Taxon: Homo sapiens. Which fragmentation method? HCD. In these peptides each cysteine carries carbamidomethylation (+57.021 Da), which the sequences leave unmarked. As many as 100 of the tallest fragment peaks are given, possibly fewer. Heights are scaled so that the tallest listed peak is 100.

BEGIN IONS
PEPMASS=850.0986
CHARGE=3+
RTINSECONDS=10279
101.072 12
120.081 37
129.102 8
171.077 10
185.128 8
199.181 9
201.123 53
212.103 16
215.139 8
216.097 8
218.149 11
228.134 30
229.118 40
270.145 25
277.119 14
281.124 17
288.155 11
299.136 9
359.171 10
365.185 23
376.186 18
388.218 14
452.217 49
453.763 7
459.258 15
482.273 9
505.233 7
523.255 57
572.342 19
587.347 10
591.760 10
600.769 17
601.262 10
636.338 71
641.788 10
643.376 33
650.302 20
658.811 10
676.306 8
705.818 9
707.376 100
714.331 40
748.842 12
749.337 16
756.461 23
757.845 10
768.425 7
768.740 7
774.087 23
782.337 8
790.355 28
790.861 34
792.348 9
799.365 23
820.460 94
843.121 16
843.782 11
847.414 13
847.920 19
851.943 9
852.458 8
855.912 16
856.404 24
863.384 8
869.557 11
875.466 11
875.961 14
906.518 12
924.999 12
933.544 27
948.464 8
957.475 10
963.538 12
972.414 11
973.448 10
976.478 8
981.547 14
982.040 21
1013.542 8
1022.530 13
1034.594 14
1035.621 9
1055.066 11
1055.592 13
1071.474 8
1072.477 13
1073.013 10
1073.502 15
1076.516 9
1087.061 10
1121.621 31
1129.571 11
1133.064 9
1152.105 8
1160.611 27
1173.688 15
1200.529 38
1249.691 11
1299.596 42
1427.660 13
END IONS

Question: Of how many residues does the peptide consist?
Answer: Residue count: 23.

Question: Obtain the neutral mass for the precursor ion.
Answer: Neutral mass: 2547.274 Da; formula: (m/z − 1.00728) × 3.

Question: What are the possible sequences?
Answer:
#1 DLFENTNHTQVQSTLLALASM(+15.99)AK, very high

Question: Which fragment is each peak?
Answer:
* 101.072 = immonium Q
* 120.081 = immonium F
* 129.102 = y1-18
* 185.128 = internal-LA
* 201.123 = a2
* 215.139 = internal-TL
* 216.097 = internal-NT
* 218.149 = y2
* 228.134 = internal-QV
* 229.118 = b2
* 277.119 = internal-FE
* 365.185 = y3
* 376.186 = b3
* 388.218 = y4-64
* 452.217 = y4
* 459.258 = y5-64
* 505.233 = b4
* 523.255 = y5
* 572.342 = y6-64
* 591.760 = b10-18^2
* 600.769 = b10^2
* 601.262 = b5-18
* 636.338 = y6
* 641.788 = b11-17^2
* 643.376 = y7-64
* 650.302 = b11^2
* 705.818 = b12-17^2
* 707.376 = y7
* 714.331 = b12^2
* 748.842 = b13-18^2
* 749.337 = b13-17^2
* 756.461 = y8-64
* 757.845 = b13^2
* 799.365 = b14-18^2
* 820.460 = y8
* 855.912 = b15-18^2
* 856.404 = b15-17^2
* 933.544 = y9
* 948.464 = b17-17^2
* 1022.530 = y19^2
* 1034.594 = y10
* 1072.477 = b9
* 1121.621 = y11
* 1200.529 = b10
* 1249.691 = y12
* 1299.596 = b11
* 1427.660 = b12